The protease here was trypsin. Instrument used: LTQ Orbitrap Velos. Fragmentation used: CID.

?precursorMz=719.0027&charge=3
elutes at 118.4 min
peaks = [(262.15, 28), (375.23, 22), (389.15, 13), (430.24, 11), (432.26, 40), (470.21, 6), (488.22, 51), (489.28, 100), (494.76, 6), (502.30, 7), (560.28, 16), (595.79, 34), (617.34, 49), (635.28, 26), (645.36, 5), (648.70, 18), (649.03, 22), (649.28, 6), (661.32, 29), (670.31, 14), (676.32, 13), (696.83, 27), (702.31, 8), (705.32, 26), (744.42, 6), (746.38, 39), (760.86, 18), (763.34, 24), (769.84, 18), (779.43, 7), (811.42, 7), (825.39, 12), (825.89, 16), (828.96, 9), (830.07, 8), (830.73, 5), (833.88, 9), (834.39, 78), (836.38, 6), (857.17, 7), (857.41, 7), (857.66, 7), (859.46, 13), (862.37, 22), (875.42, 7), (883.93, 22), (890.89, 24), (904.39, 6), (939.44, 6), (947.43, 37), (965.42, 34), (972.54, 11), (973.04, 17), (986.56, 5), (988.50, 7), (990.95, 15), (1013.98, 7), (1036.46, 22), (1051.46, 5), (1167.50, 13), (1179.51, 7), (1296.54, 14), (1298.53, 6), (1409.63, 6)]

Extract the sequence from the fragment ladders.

Given a precursor m/z of 719.0027 and a charge of 3+, the neutral mass equals 2153.986 Da.

y ions in order from the C-terminus, measured from water plus a proton (19.018):
y2 262.15: +243.13 = a gap consistent with D + K, or R + S
y3 375.23: +113.08 = L/I
y4 432.26: +57.03 = G
y5 489.28: +57.02 = G
y6 617.34: +128.06 = Q
y7 746.38: +129.04 = E
y8 859.46: +113.08 = L/I
y9 988.50: +129.04 = tentatively E
Subtract the last y ion from the whole peptide (MH+): 1166.49 = a gap, left open

b series | from N-terminus | start H+ (1.007):
b ion 389.15: +388.14 = a gap, left open
b ion 488.22: +99.07 = V
b ion 635.28: +147.06 = F
b ion 763.34: +128.06 = Q
b ion 965.42: +202.08 = a gap consistent with A + M, or C + V, or T + T
b ion 1036.46: +71.04 = A
b ion 1167.50: +131.04 = M
b ion 1296.54: +129.04 = tentatively E
b ion 1409.63: +113.09 = L/I

Reading, N- to C-terminus: {388.14}VFQ{202.08}AM{129.04}LEQGGL{243.13} (unresolved stretches are given as masses). I and L are not distinguished.

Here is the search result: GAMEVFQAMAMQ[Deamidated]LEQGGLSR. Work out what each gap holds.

- GAME: calculated 388.142, observed 388.14
- AM: calculated 202.078, observed 202.08
- Q[Deamidated]: calculated 129.043, observed 129.04
- SR: calculated 243.133, observed 243.13
Calculated mass 2153.991 Da; observed 2153.986 Da.

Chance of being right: 99%
Annotation:
| m/z | ion |
|---|---|
| 262.15 | y2 |
| 375.23 | y3 |
| 389.15 | b4 |
| 430.24 | y8 2+ |
| 432.26 | y4 |
| 470.21 | b5-H2O |
| 488.22 | b5 |
| 489.28 | y5 |
| 494.76 | y9 2+ |
| 560.28 | y10 2+ |
| 595.79 | y11 2+ |
| 617.34 | y6 |
| 635.28 | b6 |
| 661.32 | y12 2+ |
| 676.32 | y18 3+ |
| 696.83 | y13 2+ |
| 746.38 | y7 |
| 760.86 | y14 2+ |
| 763.34 | b7 |
| 825.39 | y15-H2O 2+ |
| 825.89 | y15-NH3 2+ |
| 859.46 | y8 |
| 875.42 | y16-NH3 2+ |
| 883.93 | y16 2+ |
| 939.44 | y17-H2O 2+ |
| 965.42 | b9 |
| 988.50 | y9 |
| 1013.98 | y18 2+ |
| 1036.46 | b10 |
| 1167.50 | b11 |
| 1296.54 | b12 |
| 1409.63 | b13 |